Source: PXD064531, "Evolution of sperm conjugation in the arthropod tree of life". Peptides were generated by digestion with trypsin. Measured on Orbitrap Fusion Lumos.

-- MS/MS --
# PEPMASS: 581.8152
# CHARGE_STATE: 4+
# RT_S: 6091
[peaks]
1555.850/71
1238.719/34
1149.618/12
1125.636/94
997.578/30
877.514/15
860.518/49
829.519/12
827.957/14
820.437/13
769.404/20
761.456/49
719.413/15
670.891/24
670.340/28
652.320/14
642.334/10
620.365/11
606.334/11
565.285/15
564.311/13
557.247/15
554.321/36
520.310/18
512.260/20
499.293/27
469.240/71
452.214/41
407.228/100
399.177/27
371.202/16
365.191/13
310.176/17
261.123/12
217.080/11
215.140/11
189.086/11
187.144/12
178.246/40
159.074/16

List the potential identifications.
  GTFNHLVSETLGAHVLQLPYK: 0.99

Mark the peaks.
310.176	y(2) +YK
407.228	y(3) +P
520.310	y(4) +L
761.456	y(6) +LQ
860.518	y(7) +V
997.578	y(8) +H
499.293	y(8)²⁺
1125.636	y(10) +GA
1238.719	y(11) +L
1555.850	y(14) +SET
827.957	y(15)²⁺ +V
159.074	b(2) +GT
557.247	b(5) +FNH
670.340	b(6) +L
769.404	b(7) +V
652.320	b(6)-H2O
642.334	a(6)
187.144	int(TL-CO)
189.086	int(SE-CO)
215.140	int(TL)
217.080	int(SE)
261.123	int(PY)
365.191	int(NHL)
399.177	int(FNH)
512.260	int(FNHL)

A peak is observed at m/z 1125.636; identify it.
That peak, m/z 1125.636, is y(10): the last 10 residues (GAHVLQLPYK), charge 1+.

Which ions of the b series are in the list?
b2, b5, b6 and b7.

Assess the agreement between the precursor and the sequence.
Theoretical m/z 581.8154; mass error -0.3 ppm.

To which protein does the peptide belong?
Serpin domain-containing protein (g.38630, A0A1B6G556, Cuerna arida), residues 259 to 279.